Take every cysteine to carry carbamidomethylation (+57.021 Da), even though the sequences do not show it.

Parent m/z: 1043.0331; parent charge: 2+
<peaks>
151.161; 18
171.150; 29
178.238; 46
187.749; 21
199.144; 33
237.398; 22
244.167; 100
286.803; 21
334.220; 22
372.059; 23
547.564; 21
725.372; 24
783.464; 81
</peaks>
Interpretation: VVLSSSDEEEQVSPEIIPK, probability 0.60; else none of these, probability 0.40
Assigned peaks: 244.167 = y2; 783.464 = y7; 199.144 = b2; 171.150 = a2

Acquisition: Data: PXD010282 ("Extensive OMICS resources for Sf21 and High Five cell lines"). The study's record names Spodoptera frugiperda and Trichoplusia ni. Recorded for this sample: strain: High Five; material: cells; extract: tryptic peptides, high pH reversed-phase prefractionated; method: MaxQuant Andromeda peak list, HCD FTMS. Protease used: trypsin. Charge deconvolution was applied to those fragments whose charge was readable.